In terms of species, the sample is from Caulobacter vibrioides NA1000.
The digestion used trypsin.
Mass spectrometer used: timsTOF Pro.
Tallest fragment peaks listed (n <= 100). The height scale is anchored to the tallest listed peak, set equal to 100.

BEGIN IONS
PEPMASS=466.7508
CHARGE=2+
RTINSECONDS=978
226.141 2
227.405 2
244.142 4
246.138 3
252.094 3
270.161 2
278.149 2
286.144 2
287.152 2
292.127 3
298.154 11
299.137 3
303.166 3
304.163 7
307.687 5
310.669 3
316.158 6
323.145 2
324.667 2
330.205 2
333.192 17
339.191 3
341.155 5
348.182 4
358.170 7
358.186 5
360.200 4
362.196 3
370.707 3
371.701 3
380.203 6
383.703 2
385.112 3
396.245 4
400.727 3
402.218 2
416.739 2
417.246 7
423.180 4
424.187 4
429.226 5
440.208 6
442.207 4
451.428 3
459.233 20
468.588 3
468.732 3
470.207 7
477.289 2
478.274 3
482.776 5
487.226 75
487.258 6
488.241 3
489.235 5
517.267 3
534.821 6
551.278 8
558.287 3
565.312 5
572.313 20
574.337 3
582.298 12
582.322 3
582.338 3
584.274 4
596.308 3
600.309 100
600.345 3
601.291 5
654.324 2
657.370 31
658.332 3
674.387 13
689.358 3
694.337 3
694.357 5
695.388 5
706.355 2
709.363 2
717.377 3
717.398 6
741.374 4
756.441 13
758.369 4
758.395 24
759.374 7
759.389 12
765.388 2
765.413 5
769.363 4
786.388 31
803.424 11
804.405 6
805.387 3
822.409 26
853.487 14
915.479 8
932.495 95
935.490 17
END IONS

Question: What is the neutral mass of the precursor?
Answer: 931.487 Da, obtained as 2 × (m/z − 1.00728).

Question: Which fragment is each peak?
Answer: y2 at 333.19, y5 at 689.36, b2 at 244.14, b3 at 358.19, b4 at 487.23, b5 at 600.31, b6 at 786.39, y4-NH3 at 558.29, b3-NH3 at 341.16, b5-H2O at 582.30, b6-NH3 at 769.36, a4 at 459.23, a5 at 572.31, a6 at 758.40, precursor at 932.50

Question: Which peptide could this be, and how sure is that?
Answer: SRNELWK
Estimated confidence: 85%

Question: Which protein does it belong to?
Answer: Phosphoribosyl-AMP cyclohydrolase (hisI, B8GZS0), residues 69 to 75.

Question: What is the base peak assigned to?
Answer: That's b5 at m/z 600.309, in other words the first 5 residues (SRNEL), charge 1+.

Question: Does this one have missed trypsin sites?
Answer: 1: after R2.

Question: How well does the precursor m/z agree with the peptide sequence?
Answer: That is an error of -0.6 ppm, since the calculated m/z is 466.7511.